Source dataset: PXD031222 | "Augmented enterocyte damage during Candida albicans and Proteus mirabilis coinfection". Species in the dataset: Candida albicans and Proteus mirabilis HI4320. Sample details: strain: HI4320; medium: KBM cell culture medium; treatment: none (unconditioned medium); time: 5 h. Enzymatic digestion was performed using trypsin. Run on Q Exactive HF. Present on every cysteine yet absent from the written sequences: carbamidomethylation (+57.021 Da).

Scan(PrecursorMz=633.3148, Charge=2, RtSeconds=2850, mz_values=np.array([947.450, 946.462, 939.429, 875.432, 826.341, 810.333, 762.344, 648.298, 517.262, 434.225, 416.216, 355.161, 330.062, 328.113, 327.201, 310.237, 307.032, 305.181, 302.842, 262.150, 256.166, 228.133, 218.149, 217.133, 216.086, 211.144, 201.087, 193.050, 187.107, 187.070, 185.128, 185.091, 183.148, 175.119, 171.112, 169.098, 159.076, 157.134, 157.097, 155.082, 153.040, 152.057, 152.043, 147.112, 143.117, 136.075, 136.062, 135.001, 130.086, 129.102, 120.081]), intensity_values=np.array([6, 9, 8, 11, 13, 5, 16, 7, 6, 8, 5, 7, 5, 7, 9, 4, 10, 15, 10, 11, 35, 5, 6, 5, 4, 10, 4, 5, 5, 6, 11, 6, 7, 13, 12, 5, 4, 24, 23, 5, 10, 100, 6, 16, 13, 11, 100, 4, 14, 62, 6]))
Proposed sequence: GVVAINM(ox)MEGTK
Posterior probability: 55%
Other contenders: GVVAINMM(ox)EGTK (confidence 40%)
Too few site-determining ions to place the modification firmly.
From protein: Fumarate reductase flavoprotein subunit (frdA, B4EWY7)
Residues: 170-181
Taxon: Proteus mirabilis
Peak identities for the first candidate:
mz,ion
129.102,a2
130.086,y1-NH3
147.112,y1
157.097,b2
256.166,b3
305.181,y3
327.201,b4
416.216,y4-H2O
434.225,y4
648.298,y6-CH4SO
762.344,y7-CH4SO
826.341,y7
875.432,y8-CH4SO
939.429,y8
946.462,y9-CH4SO